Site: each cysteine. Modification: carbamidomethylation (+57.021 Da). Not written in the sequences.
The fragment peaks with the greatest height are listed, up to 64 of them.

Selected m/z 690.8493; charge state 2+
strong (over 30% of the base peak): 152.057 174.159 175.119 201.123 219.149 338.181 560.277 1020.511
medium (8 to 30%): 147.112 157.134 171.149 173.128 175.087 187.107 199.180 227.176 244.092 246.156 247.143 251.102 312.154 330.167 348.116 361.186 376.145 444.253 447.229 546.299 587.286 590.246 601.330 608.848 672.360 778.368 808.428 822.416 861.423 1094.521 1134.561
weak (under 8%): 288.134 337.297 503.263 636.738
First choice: FVNPDYVVGASGR
Posterior probability: 0.99
Runners-up: none found
Molecular formula: C62H93N17O19
Bond coverage: 6 of 12
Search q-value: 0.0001
Source protein: Endoribonuclease dcr-1 (dcr-1, P34529)
Position in protein: 416-428
Ion assignments: 175.12 y1 | 447.23 y5 | 546.30 y6 | 808.43 y8 | 1020.51 y10 | 1134.56 y11 | 247.14 b2 | 361.19 b3 | 219.15 a2

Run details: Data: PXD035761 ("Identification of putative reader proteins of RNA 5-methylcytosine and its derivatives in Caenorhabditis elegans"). Species: Caenorhabditis elegans. Recorded for this sample: material: whole worm lysate, RNA bait pulldown; time: gravid adult; medium: NGM plates with E. coli HB101. Proteins were subjected to digestion with trypsin. Which instrument? Q Exactive. Fragments with a clear isotope pattern were recalculated as singly charged ions.